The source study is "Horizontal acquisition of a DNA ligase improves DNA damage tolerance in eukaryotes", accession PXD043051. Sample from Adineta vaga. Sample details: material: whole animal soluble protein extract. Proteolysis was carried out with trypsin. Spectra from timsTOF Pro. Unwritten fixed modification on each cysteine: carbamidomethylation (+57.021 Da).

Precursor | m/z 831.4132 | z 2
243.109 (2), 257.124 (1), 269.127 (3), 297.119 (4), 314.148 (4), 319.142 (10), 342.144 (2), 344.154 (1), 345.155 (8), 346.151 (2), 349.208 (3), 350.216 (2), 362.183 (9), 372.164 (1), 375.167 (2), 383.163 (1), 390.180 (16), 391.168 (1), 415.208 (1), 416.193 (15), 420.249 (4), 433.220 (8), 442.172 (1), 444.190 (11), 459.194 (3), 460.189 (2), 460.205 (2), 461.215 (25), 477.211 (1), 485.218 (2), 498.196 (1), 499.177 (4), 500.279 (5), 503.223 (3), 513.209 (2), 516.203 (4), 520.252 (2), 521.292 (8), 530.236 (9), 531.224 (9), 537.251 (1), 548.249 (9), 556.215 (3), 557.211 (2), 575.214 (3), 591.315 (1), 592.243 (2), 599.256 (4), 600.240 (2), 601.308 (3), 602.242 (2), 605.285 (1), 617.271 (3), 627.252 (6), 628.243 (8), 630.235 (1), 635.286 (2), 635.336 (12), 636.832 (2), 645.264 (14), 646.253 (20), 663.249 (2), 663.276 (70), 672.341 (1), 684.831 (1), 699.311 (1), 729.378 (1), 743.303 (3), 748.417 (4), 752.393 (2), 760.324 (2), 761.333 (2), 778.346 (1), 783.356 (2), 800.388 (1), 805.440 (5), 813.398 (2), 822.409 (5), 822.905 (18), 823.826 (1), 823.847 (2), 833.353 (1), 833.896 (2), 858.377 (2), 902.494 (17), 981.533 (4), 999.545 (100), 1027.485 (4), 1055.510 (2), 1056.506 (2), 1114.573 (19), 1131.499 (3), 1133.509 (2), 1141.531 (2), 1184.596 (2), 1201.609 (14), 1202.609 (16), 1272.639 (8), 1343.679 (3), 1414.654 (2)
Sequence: FGNAASDPPGINTATTK - 0.99
Mods: none | Precursor error: +3.7 ppm | Bond coverage: 14 of 16 | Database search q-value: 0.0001 | Neutral mass: 1660.812 Da
Annotation:
internal GNA	243.109
internal NAA	257.124
internal GNAA	314.148
b3	319.142
internal NAAS	344.154
y3	349.208
a4	362.183
b4-H2O	372.164
b4	390.180
y4	420.249
a5	433.220
b5-NH3	444.190
b5	461.215
y10^2+	500.279
a6	520.252
y5	521.292
b6-H2O	530.236
b6-NH3	531.224
b6	548.249
y12^2+	601.308
y6	635.336
y13^2+	636.832
b7-H2O	645.264
b7-NH3	646.253
b7	663.276
y14^2+	672.341
y15^2+	729.378
b8-NH3	743.303
y7	748.417
b8	760.324
y8	805.440
precursor-H2O^2+	822.409
precursor-NH3^2+	822.905
y9	902.494
y10-H2O	981.533
y10	999.545
b11	1027.485
y11	1114.573
b12	1141.531
y12-NH3	1184.596
y12	1201.609
y12 isotope	1202.609
y13	1272.639
y14	1343.679
b15	1414.654